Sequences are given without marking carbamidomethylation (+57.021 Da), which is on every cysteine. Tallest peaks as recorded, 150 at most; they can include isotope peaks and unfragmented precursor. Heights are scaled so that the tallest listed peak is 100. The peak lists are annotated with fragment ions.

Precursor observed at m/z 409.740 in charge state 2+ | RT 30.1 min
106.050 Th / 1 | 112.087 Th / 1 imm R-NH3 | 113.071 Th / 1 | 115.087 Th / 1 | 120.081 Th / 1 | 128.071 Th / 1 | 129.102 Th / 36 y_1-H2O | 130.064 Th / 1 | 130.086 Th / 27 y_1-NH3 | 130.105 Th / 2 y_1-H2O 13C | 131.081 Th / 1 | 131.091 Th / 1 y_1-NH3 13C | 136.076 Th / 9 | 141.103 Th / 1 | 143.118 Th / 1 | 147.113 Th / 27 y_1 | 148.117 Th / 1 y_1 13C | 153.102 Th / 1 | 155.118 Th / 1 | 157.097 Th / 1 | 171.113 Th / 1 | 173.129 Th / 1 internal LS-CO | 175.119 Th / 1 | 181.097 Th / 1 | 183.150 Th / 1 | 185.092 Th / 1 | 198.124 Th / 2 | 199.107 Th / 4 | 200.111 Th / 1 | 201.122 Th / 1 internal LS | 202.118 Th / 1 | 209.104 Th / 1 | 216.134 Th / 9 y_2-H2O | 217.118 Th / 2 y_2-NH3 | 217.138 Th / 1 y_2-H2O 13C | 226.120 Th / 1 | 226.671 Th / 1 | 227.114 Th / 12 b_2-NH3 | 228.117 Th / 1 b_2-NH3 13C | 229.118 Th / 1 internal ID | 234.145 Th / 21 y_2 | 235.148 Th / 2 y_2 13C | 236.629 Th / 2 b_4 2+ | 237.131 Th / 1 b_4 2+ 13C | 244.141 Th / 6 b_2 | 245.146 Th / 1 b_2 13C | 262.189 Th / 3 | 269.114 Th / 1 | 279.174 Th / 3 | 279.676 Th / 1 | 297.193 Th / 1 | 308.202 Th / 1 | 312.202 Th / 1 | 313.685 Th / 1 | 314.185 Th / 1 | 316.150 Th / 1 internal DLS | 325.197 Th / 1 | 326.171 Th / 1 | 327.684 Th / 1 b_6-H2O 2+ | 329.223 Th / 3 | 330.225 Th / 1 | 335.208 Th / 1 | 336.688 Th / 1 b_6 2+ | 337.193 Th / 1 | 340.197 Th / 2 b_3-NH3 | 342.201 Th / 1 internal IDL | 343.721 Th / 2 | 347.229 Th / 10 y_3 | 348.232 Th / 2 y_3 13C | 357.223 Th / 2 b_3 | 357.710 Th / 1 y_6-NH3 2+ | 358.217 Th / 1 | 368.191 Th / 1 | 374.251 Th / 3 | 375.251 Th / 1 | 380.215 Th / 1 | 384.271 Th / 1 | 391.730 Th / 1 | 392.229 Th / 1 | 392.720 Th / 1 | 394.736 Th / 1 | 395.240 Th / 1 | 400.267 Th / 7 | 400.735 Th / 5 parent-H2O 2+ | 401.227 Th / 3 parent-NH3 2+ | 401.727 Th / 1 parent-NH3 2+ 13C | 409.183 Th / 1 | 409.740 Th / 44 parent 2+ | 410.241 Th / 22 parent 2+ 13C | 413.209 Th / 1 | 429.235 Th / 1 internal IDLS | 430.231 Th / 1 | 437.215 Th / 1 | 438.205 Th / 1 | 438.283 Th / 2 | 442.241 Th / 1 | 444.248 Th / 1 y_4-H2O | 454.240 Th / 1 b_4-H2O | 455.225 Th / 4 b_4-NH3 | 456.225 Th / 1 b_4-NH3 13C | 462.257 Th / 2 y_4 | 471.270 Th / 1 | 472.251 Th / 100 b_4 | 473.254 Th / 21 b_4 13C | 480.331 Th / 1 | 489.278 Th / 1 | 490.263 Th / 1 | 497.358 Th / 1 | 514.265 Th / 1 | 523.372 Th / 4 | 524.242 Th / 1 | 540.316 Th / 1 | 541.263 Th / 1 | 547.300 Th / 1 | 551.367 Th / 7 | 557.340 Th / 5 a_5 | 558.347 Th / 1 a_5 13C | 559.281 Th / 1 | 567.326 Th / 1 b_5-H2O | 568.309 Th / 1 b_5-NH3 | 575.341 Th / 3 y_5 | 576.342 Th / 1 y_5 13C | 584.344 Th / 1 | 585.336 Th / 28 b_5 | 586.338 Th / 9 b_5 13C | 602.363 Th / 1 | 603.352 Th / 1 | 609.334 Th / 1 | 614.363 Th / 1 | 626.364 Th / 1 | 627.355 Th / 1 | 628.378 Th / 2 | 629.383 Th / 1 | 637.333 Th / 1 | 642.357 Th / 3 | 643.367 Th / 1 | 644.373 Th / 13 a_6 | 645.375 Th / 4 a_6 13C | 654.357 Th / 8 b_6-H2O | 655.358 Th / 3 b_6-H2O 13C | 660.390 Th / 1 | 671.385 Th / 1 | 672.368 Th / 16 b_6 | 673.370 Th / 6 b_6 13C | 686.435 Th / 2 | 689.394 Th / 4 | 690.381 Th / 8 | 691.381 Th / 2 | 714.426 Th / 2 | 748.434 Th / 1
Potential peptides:
  SRIDLSK	0.98
Bonds covered: 5 of 6
Observed mass: 817.465 Da
Stretches of unproven order: S1-R2

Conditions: Experimental condition: run type: standard. The fragmentation method was HCD. Origin: chemical peptide synthesis.